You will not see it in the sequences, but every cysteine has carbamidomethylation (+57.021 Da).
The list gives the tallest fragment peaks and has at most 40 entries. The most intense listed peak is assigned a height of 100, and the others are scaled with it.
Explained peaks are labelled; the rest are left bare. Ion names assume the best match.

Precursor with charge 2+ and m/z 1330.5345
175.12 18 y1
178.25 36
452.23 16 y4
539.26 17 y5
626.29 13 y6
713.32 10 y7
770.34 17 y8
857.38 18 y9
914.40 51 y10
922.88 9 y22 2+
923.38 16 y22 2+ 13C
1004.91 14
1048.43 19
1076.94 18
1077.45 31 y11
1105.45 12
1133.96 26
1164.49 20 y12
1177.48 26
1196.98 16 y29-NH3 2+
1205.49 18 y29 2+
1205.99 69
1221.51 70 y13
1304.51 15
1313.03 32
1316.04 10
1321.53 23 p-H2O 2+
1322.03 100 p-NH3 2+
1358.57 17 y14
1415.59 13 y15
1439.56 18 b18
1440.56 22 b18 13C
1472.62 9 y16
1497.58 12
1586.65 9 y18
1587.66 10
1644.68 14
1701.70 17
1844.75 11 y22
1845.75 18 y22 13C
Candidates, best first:
- SYGSGGGSYGSGGGGGGHGSYGSGSSSGGYR, probability 99%
Elemental formula: C107H150N36O45 | Calculated monoisotopic mass: 2659.0556 Da | Mass error: -0.4 ppm | Share of listed intensity explained: 64% | Bond coverage: 17 of 30 | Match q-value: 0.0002 | From protein: Keratin, type II cytoskeletal 1 (KRT1, P04264) | Position in protein: 558-588 | Protein's organism: Homo sapiens | Cleavage: one end was not made by the enzyme | Residues whose order the peaks leave open: S1-Y2, G3-Y9, G10-G13, G28-Y30

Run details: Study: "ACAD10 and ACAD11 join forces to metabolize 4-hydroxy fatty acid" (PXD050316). Sample organism: Homo sapiens. The study examines how ACAD10 and ACAD11 metabolize 4-hydroxy fatty acids and how ACAD10 is internally cleaved during maturation. This dataset contains proteomic analysis of HA-tagged ACAD10 pulled down from HepG2 cells, used to map the internal cleavage site of ACAD10 by searching with trypsin or GluC (semi-specific) digestion settings. Sample details: material: cell lysate affinity pull-down; extract: anti-HA pull-down. Protease for the digest: trypsin. The peptide ions were fragmented by HCD; the mass spectrometer was Orbitrap Fusion Lumos.